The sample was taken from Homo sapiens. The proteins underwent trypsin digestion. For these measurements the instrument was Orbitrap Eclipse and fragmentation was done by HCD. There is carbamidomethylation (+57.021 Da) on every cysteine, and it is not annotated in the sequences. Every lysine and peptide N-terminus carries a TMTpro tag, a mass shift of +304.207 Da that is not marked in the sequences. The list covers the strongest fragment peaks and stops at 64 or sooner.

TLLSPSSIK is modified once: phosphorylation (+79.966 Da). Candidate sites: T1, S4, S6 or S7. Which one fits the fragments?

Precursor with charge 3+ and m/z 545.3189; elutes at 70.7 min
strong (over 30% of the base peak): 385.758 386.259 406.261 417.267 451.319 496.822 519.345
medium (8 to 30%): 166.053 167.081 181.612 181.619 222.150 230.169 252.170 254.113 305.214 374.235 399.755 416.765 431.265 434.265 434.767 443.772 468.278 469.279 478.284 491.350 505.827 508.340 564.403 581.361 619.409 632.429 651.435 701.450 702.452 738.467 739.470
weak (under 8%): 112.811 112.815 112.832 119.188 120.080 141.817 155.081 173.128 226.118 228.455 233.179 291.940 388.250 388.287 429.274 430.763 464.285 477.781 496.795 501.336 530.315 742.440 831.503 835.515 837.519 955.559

The assignment to S4 agrees with y4+ at 738.467 and y5+ at 835.515, while the assignment to S6 does not. Placement on S4 fits b1+ at 406.261, b2+ at 519.345 and b3+ at 632.429; placement on T1 does not. Placement on S4 fits y3+ at 651.435, y4+ at 738.467 and y5+ at 835.515; placement on S7 does not. The modification resides on S4; written in full, TLLS(ph)PSSIK.

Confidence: 0.99
Interpreted peaks: tag ion (305.214); b1+ (406.261); y1+ (451.319); a2+ (491.350); b2-H2O+ (501.336); b2+ (519.345); y2+ (564.403); b3+ (632.429); y3+ (651.435); b4-H3PO4+ (701.450); y4+ (738.467); y5+ (835.515)